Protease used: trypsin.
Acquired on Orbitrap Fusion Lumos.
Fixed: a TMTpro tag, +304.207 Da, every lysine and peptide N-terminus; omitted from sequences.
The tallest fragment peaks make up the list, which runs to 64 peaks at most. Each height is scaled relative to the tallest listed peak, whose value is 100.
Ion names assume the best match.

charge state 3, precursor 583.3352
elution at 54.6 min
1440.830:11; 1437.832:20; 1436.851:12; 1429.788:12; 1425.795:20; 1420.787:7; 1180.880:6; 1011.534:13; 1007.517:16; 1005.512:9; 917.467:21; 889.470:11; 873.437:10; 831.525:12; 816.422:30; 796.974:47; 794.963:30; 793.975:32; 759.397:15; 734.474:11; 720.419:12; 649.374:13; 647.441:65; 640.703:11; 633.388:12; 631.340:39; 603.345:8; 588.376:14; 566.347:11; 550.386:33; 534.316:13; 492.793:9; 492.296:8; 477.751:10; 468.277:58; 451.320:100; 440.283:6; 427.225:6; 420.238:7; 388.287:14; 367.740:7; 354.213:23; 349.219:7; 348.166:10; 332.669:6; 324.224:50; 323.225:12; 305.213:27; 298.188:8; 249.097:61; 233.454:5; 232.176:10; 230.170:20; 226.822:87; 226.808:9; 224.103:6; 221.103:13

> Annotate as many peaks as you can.
451.320 is y(1)+ +K | 550.386 is y(2)+ +V | 647.441 is y(3)+ +P | 324.224 is y(3)++ | 734.474 is y(4)+ +S | 367.740 is y(4)++ | 831.525 is y(5)+ +P | 468.277 is b(1)+ +Y | 631.340 is b(2)+ +Y | 759.397 is b(3)+ +Q | 816.422 is b(4)+ +G | 917.467 is b(5)+ +T | 440.283 is a(1)+ | 603.345 is a(2)+ | 889.470 is a(5)+ | 305.213 is intact tag

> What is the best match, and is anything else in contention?
YYQGTPSPVK [secure]

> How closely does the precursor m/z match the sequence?
From the calculated m/z, 583.3340, an error of +2.1 ppm follows.

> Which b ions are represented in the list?
b1, b2, b3, b4 and b5.